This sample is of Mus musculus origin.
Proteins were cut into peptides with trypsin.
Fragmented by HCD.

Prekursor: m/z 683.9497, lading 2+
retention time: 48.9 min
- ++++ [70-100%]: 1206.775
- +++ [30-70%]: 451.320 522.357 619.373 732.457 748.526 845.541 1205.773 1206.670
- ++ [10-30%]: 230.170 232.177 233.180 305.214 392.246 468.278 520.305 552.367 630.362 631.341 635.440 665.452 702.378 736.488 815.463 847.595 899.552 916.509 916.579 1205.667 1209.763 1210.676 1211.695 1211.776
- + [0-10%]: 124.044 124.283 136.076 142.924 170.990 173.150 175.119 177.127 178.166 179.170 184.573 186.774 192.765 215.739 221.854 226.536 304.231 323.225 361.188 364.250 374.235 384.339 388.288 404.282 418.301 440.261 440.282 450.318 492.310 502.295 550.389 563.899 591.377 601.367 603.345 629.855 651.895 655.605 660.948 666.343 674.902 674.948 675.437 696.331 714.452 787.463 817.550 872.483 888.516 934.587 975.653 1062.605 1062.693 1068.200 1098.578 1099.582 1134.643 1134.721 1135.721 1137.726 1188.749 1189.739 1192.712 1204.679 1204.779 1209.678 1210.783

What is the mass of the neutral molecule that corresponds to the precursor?
1365.885 Da, where the mass equals 2 times (m/z − 1.00728).

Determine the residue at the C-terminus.
K (lysine).

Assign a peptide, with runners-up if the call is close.
[+304.2071]-SQVLLAK[+304.2071]
P(correct): 0.98

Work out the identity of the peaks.
305.214 is intact tag | 364.250 is a1 | 392.246 is b1 | 451.320 is y1 | 492.310 is a2 | 502.295 is b2-H2O | 520.305 is b2 | 522.357 is y2 | 591.377 is a3 | 601.367 is b3-H2O | 619.373 is b3 | 635.440 is y3 | 674.948 is prec-H2O++ | 675.437 is prec-NH3++ | 714.452 is b4-H2O | 732.457 is b4 | 748.526 is y4 | 817.550 is a5 | 845.541 is b5 | 847.595 is y5 | 899.552 is b6-NH3 | 916.579 is b6 | 975.653 is y6

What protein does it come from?
Tetratricopeptide repeat protein 21B (Ttc21b, Q0HA38), residues 832 to 838.

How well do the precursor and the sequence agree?
Computed m/z 683.9493, giving +0.6 ppm error.

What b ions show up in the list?
b1, b2, b3, b4, b5 and b6.